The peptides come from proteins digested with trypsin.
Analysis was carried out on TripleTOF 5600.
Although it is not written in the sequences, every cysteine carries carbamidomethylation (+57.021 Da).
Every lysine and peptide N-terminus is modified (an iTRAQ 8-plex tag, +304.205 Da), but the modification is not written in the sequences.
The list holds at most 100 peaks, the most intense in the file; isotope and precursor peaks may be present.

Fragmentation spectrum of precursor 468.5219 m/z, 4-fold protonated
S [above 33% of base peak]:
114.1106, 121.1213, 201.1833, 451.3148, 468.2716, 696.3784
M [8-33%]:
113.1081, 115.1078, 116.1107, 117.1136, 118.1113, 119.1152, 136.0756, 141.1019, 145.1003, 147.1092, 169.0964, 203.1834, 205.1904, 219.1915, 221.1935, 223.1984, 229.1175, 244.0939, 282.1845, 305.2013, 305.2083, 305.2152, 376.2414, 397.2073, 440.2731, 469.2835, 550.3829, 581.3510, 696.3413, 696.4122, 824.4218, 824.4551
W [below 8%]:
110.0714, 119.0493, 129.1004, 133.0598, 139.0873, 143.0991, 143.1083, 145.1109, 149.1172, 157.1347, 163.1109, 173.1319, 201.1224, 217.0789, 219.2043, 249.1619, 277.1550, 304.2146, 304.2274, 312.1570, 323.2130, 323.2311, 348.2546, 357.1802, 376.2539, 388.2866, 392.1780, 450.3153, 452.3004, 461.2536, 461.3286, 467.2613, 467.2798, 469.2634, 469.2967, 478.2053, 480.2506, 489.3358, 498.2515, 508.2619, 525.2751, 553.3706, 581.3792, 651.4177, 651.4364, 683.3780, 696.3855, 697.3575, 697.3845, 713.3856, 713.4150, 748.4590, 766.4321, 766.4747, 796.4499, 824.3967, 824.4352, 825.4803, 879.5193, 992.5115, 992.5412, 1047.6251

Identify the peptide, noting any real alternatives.
YLDQPALDTVK
Chance of being right: 99%

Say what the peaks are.
ion	m/z
tag reporter	113.1081
tag reporter	114.1106
tag reporter	115.1078
tag reporter	116.1107
tag reporter	117.1136
tag reporter	118.1113
tag reporter	119.1152
tag reporter	121.1213
Y immonium	136.0756
internal-PAL	282.1845
tag ion	305.2083
internal-LDQ	357.1802
internal-PALD	397.2073
y(5)(2+)	440.2731
y(1)	451.3148
internal-PALDT	498.2515
y(2)	550.3829
a(2)	553.3706
b(2)	581.3510
y(3)	651.4364
b(3)	696.3855
y(4)-18	748.4590
y(4)	766.4747
a(4)	796.4499
b(4)	824.4551
y(5)	879.5193
b(6)	992.5412
y(7)	1047.6251

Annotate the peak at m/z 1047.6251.
The annotation at m/z 1047.6251 is y(7), which stands for the last 7 residues (PALDTVK), charge 1+.

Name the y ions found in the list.
y1, y2, y3, y4, y5 and y7.

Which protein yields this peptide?
Guanosine nucleotide diphosphate dissociation inhibitor (Ahy_A03g010704, A0A445DN92), residues 209 to 219 (not unique: other genes encoding it, 1).